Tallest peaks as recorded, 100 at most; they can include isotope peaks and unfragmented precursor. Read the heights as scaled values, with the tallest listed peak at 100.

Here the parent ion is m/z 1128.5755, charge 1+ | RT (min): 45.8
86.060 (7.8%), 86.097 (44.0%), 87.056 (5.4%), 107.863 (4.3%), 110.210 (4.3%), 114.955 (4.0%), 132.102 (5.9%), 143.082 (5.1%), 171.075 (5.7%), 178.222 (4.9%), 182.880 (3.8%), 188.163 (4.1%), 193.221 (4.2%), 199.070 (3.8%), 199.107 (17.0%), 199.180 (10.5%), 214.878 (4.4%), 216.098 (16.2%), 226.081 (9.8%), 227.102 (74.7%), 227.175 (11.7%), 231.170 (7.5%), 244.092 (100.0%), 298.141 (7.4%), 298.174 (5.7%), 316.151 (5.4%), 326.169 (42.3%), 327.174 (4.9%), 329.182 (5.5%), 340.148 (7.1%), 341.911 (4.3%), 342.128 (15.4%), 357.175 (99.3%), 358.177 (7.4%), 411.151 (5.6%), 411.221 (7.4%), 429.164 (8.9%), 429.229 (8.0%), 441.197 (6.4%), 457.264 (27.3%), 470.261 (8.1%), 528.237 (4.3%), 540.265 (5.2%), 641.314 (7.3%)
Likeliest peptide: NEILSDPEVL
Conf.: 0.99
Lower-ranked matches: n/a
Modifications: none; Theoretical neutral mass: 1127.5710 Da; Precursor error: -2.5 ppm; Intensity explained: 83%; Backbone bonds with an ion: 6 of 9; Neutral mass: 1127.568 Da
Peak assignments: [(86.097, "imm L/I"), (87.056, "a1"), (132.102, "y1"), (199.107, "int(PE-28)"), (199.180, "int(IL-28)"), (216.098, "a2"), (227.102, "int(PE)"), (227.175, "int(IL)"), (231.170, "y2"), (244.092, "b2"), (298.141, "int(LSD-18)"), (316.151, "int(LSD)"), (326.169, "int(PEV)"), (327.174, "int(PEV) isotope"), (329.182, "a3"), (342.128, "int(DPE)"), (357.175, "b3"), (358.177, "b3 isotope"), (429.164, "int(SDPE)"), (441.197, "int(DPEV)"), (457.264, "y4"), (470.261, "b4"), (540.265, "b5-17"), (641.314, "y6-18")]

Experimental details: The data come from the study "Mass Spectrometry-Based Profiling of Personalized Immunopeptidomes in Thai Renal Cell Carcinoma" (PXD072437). In terms of species, the sample is from Homo sapiens. Recorded for this sample: material: kidney tumour tissue; clinical group: renal cell carcinoma; extract: HLA class I immunopeptides (W6/32 immunoprecipitation); fraction: 4. No digest: the peptides were measured without adding a protease. The experiment used Q Exactive HF as its mass spectrometer.